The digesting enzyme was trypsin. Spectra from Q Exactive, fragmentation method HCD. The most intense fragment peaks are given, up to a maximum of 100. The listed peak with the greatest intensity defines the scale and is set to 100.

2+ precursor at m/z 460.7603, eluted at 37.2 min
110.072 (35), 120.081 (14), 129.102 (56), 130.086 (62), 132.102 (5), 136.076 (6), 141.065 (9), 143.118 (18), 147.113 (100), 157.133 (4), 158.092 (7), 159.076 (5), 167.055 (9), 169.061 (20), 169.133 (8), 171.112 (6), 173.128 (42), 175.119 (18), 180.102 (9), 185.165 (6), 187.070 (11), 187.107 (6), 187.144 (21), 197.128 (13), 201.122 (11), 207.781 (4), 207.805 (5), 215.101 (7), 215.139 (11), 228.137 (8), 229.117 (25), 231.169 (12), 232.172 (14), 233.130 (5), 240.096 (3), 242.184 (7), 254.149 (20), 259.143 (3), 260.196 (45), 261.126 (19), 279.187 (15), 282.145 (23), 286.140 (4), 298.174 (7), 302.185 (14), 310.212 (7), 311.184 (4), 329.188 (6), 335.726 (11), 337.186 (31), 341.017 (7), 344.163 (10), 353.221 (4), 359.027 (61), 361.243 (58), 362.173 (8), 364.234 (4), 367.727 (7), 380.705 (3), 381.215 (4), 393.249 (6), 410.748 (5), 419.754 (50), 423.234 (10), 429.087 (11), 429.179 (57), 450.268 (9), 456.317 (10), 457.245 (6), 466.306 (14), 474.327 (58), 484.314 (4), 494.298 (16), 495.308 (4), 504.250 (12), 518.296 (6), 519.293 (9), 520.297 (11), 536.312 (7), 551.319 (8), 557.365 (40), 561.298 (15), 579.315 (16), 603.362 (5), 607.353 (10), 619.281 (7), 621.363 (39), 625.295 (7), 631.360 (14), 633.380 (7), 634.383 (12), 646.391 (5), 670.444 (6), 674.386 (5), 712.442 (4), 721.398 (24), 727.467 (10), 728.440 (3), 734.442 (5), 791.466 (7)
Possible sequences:
  EGLM[Oxidation]LTLK: near certain, 99%
Molecular formula: C40H73N9O13S; Backbone bonds with an ion: 7 of 7; Residues the ladder does not order: none
Peak labels: y1-18 = 129.102 | y1-17 = 130.086 | y1 = 147.113 | a2 = 159.076 | b2-18 = 169.061 | b2 = 187.070 | y2-18 = 242.184 | y2 = 260.196 | y5-64^2 = 279.187 | b3-18 = 282.145 | y5^2 = 311.184 | y6-64^2 = 335.726 | int M[Oxidation]LT-18 = 344.163 | y3 = 361.243 | int M[Oxidation]LT = 362.173 | y6^2 = 367.727 | b4-18 = 429.179 | y4-18 = 456.317 | y4 = 474.327 | y5-64 = 557.365 | y5 = 621.363 | y6-64 = 670.444 | y7-64 = 727.467 | y6 = 734.442 | y7 = 791.466